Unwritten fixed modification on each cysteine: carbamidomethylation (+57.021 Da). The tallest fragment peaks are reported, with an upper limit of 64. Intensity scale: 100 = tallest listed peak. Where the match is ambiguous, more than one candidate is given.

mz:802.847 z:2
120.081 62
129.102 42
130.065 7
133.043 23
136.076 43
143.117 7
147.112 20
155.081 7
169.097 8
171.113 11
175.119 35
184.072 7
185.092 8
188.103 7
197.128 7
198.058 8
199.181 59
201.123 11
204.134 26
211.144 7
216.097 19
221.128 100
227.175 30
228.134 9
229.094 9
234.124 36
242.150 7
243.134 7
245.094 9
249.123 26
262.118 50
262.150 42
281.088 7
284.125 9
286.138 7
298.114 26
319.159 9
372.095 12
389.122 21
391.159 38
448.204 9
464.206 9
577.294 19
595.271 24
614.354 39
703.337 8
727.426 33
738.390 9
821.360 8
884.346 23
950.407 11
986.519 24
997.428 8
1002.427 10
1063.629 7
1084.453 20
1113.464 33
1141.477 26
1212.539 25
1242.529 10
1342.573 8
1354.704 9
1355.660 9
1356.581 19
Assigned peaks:
m/z 147.112: y(1)
m/z 204.134: y(2)
m/z 319.159: y(3)
m/z 448.204: y(4)
m/z 595.271: y(5)
m/z 884.346: y(7)
m/z 997.428: y(8)
m/z 1084.453: y(9)
m/z 1141.477: y(10)
m/z 1242.529: y(11)
m/z 1356.581: y(12)
m/z 249.123: b(2)
m/z 129.102: y(1)-H2O
m/z 703.337: b(7)-H2O
m/z 221.128: a(2)
m/z 120.081: immonium F
m/z 133.043: immonium C(cam)
Best match: TFNTGSICEFEDGK
Estimated confidence: firm
Formula: C68H101N17O26S
Theoretical neutral mass: 1603.6824 Da
Share of listed intensity explained: 36%
Bond coverage: 11 of 13
Protein match: Uncharacterized protein (PANT1444_LOCUS18924, A0A7S0I0D0)
Species: Phaeocystis antarctica

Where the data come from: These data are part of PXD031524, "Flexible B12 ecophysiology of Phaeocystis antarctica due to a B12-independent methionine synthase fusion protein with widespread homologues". Material from Phaeocystis antarctica was analysed. Protease used: trypsin. Source instrument: Q Exactive.